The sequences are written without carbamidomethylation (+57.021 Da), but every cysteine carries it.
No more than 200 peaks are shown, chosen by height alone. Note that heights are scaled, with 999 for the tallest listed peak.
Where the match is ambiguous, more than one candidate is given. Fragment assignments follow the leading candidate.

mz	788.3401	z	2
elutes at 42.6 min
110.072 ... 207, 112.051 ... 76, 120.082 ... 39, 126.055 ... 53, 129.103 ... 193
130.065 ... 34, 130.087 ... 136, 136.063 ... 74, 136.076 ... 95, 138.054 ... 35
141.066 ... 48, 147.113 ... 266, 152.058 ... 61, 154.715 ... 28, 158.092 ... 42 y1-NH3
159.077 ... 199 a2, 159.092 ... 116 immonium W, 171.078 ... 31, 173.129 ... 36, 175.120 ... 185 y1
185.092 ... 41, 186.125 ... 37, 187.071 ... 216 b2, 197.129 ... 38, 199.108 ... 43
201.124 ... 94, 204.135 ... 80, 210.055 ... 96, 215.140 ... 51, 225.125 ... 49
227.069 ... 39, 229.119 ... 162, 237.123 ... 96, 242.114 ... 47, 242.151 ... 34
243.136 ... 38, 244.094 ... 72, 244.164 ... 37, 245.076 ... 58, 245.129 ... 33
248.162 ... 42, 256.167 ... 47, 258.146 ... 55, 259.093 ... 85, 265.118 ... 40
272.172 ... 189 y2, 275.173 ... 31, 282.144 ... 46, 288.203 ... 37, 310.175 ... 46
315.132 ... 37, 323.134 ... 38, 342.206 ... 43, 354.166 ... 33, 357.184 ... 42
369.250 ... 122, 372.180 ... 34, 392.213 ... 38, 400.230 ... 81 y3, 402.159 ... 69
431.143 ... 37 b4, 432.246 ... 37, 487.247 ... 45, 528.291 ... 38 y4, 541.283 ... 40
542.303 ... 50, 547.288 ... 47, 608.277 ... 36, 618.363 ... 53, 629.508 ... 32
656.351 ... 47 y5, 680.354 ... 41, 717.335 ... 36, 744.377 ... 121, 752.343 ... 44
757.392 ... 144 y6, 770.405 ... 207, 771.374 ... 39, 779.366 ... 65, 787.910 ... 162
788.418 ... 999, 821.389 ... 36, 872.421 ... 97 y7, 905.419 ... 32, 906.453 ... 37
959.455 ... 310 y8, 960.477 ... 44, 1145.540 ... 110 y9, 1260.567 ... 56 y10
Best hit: GEEDWSDTQQQPR (confidence 99%)
Modified residues: none | Molecular formula: C64H94N20O27 | Calculated mass: 1574.6597 Da | Share of listed intensity explained: 25% | Backbone bonds with an ion: 11 of 12 | Source protein: Calponin-like protein clik-2 (clik-2, Q09936) | Protein positions: 2-14 | Observed mass: 1574.666 Da

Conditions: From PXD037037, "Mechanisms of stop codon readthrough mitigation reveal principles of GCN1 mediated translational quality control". Species in the dataset: Caenorhabditis elegans and Homo sapiens. Enzyme used for proteolysis: trypsin. The instrument was Q Exactive HF, and the fragmentation method was HCD.